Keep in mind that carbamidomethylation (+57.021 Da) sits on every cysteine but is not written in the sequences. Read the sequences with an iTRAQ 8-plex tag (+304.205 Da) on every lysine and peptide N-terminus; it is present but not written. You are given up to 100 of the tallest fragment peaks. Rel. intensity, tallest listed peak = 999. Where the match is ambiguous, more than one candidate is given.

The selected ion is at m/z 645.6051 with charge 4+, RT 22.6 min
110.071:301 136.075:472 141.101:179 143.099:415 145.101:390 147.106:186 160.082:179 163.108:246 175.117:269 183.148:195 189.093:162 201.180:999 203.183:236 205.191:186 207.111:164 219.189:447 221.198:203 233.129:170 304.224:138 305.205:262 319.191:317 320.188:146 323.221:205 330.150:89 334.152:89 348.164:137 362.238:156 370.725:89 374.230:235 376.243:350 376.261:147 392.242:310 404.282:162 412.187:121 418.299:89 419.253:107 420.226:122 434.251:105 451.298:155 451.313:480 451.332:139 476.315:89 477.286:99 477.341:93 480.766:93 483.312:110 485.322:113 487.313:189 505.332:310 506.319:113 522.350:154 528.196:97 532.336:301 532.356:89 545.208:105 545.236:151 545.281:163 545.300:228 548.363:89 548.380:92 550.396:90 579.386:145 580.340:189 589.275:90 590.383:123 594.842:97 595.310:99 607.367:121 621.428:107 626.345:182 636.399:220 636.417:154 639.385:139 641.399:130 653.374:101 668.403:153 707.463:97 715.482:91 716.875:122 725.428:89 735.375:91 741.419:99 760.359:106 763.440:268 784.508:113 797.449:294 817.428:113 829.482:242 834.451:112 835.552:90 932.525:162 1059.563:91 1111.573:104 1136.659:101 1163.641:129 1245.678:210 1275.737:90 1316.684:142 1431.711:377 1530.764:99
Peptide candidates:
- AVGHAGYEVGADVSGVVAGGAK (0.99)
Modifications: only the fixed ones; Matched intensity: 24%; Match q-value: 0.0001; Stretches of unproven order: V2-G3, H4-A5, V9-A11, S14-A18
Annotation: 110.07 (H immonium) | 136.08 (Y immonium) | 370.73 (b5++) | 376.24 (b1) | 451.31 (y1) | 480.77 (b7++) | 505.33 (y2-NH3) | 522.35 (y2) | 532.34 (b3) | 545.28 (b8++) | 579.39 (y3) | 636.40 (y4) | 735.38 (y21+++) | 797.45 (b6) | 1245.68 (y11-H2O) | 1316.68 (b11) | 1431.71 (b12) | 1530.76 (b13)

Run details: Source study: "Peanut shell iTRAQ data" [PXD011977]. Taxon: Arachis hypogaea. The sample: run type: fraction series; material: shell; extract: high-pH reversed-phase peptide fraction; itraq channels: mixed treatment conditions. Enzyme used for proteolysis: trypsin. Instrument used: TripleTOF 5600.